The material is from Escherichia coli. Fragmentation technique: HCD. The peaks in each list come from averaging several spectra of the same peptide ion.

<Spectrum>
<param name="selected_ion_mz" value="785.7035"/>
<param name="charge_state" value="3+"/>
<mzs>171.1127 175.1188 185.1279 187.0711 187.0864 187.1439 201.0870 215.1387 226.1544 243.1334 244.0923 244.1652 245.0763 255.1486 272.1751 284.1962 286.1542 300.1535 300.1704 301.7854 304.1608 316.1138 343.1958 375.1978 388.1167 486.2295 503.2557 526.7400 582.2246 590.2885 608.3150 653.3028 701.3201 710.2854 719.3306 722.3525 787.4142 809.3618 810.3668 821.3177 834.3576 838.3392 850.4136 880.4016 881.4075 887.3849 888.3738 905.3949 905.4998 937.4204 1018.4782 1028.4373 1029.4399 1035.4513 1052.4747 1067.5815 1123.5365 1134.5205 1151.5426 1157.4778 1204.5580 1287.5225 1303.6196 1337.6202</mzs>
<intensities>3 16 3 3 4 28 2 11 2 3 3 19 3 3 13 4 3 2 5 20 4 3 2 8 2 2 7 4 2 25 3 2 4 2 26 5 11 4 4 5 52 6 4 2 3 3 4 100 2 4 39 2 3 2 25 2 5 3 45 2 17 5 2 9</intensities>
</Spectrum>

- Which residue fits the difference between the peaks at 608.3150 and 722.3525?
  The peaks are 114.0375 apart, matching asparagine (N) with residue mass 114.0429.

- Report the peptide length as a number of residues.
  The peptide is 20 residues long.

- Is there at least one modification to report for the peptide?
  Negative.

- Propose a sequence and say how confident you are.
  TIQQHNQSDVWLADESQAER (0.99)

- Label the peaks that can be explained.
  905.3949 y8, 834.3576 y7, 1151.5426 b10, 1018.4782 y9, 187.1439 a2, 719.3306 y6, 590.2885 y5, 1052.4747 b9, 1204.5580 y10, 175.1188 y1, 272.1751 internal WL-CO, 215.1387 b2, 1337.6202 b11, 375.1978 y3, 503.2557 y4, 300.1704 internal WL, 722.3525 b6, 1123.5365 a10, 810.3668 b14-NH3²⁺, 850.4136 b7, 526.7400 b9²⁺, 304.1608 y2, 701.3201 y6-H2O, 888.3738 y8-NH3, 1134.5205 b10-NH3, 316.1138 internal ADE, 286.1542 y2-H2O, 608.3150 b5, 187.0711 internal AD, 185.1279 internal LA, 245.0763 internal DE, 887.3849 y8-H2O, 201.0870 internal AE, 300.1535 internal LAD, 343.1958 b3, 1035.4513 b9-NH3, 486.2295 y4-NH3, 1303.6196 y11

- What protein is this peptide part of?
  Rhomboid protease GlpG (glpG, P09391), residues 28 to 47.

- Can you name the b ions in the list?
  b2, b3, b5, b6, b7, b9, b10 and b11.

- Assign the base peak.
  m/z: 905.3949 | Ion: y8 | Description: the last 8 residues (ADESQAER), charge 1+

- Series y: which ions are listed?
  y1, y2, y3, y4, y5, y6, y7, y8, y9, y10 and y11.